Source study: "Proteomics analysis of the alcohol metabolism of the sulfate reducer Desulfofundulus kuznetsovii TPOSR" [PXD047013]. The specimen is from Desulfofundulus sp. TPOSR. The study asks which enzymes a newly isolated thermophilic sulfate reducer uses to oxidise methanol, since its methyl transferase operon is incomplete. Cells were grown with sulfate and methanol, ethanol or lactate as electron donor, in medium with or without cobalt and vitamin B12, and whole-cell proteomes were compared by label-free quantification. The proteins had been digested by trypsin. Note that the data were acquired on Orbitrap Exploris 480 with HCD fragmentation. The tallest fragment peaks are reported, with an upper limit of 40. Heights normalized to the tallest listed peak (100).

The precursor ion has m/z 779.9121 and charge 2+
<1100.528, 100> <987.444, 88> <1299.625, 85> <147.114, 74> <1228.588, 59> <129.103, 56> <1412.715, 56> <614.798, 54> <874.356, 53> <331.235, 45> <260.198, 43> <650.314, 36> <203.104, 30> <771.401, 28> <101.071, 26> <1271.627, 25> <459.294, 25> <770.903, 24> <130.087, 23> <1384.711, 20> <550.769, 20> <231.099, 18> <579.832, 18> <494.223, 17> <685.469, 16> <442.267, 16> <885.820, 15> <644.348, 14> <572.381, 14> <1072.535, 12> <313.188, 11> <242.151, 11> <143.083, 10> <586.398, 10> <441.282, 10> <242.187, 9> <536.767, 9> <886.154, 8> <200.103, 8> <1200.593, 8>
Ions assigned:
147.114  y1
260.198  y2
331.235  y3
459.294  y4
572.381  y5
685.469  y6
579.832  y10^2
644.348  y11^2
143.083  b2
874.356  b8
987.444  b9
494.223  b9^2
1100.528  b10
550.769  b10^2
1228.588  b11
614.798  b11^2
1299.625  b12
650.314  b12^2
1412.715  b13
129.103  y1-18
130.087  y1-17
242.187  y2-18
441.282  y4-18
442.267  y4-17
1072.535  a10
1200.593  a11
1271.627  a12
1384.711  a13
770.903  prec-18^2
771.401  prec-17^2
200.103  int QA
242.151  int IQ
313.188  int IQA
101.071  Q immonium
Top candidate: AAEESRDDIIQALK [99%]
Molecular formula: C65H111N19O25; Monoisotopic mass: 1557.7999 Da; Precursor error: +6.3 ppm; Explained intensity: 93%; Bond coverage: 9 of 13; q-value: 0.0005; Neutral mass: 1557.810 Da; Order taken from the database: S5-D8